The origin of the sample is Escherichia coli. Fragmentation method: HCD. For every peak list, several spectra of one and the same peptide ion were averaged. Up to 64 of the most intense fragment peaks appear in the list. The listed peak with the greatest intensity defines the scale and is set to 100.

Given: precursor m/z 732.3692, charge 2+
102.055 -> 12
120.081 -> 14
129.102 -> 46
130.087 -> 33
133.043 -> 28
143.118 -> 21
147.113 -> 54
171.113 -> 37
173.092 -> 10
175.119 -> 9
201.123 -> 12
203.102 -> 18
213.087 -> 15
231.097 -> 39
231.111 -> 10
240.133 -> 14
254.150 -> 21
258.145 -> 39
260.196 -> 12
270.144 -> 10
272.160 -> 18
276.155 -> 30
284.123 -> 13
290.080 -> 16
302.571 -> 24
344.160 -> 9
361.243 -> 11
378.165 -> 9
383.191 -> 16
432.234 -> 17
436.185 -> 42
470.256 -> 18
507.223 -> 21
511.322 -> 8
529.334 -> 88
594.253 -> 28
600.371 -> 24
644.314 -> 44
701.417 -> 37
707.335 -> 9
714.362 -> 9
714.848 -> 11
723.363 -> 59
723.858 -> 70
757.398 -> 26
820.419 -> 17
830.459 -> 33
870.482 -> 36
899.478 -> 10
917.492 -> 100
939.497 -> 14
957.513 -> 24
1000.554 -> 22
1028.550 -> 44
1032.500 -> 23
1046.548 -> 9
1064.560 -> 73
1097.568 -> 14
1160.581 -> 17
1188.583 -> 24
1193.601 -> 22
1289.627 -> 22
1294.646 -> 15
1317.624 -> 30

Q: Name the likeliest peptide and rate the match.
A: QFRPDILSAC[Carbamidomethyl]EK (99%)

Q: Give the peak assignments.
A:
imm. E	102.055
imm. F	120.081
y1-H2O	129.102
y1-NH3	130.087
imm. C(cam)	133.043
y1	147.113
int LS	201.123
int PD	213.087
int LSA-H2O	254.150
y2-H2O	258.145
int LSA	272.160
y2	276.155
int C[Carbamidomethyl]E	290.080
b3	432.234
y3	436.185
b8-H2O^2+	470.256
y4	507.223
y5	594.253
b5	644.314
y6	707.335
precursor-H2O^2+	723.363
precursor-NH3^2+	723.858
b6	757.398
y7	820.419
b7	870.482
b8-H2O	939.497
b8	957.513
a9	1000.554
b9	1028.550
y9	1032.500
a10	1160.581
b10	1188.583
a11	1289.627
b11	1317.624